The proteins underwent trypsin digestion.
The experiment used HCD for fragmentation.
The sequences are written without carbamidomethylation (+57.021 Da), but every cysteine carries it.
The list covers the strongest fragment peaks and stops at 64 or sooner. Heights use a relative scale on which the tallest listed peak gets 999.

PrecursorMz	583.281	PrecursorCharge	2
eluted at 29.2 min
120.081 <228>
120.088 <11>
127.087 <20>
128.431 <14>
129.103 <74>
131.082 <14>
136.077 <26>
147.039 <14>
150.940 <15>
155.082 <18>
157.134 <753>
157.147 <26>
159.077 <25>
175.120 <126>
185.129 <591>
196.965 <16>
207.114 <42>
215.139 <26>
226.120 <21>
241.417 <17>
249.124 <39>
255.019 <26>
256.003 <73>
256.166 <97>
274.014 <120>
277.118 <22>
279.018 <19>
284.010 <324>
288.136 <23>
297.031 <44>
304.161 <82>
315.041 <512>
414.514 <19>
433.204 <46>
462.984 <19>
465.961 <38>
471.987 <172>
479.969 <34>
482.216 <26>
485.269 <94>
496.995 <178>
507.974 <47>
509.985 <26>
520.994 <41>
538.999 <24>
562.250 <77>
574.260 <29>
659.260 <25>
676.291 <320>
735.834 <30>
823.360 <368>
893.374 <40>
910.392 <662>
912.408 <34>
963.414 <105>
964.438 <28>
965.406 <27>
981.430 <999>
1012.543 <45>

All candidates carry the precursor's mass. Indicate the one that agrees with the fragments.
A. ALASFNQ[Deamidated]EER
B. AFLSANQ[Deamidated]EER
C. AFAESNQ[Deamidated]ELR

Candidate A, ALASFNQ[Deamidated]EER. Matched b and y ions stand at 10 for A, 5 for B and 1 for C.

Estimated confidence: 0.95
Annotation:
- y8+, 981.430
- a2+, 157.134
- y7+, 910.392
- b2+, 185.129
- y6+, 823.360
- y5+, 676.291
- imm. F, 120.081
- y1+, 175.120
- y8-H2O+, 963.414
- b3+, 256.166
- y2+, 304.161
- y4+, 562.250
- y3+, 433.204
- y7-NH3+, 893.374
- y8-H2O++, 482.216
- y5-NH3+, 659.260
- internal AS, 159.077
- internal AS-CO, 131.082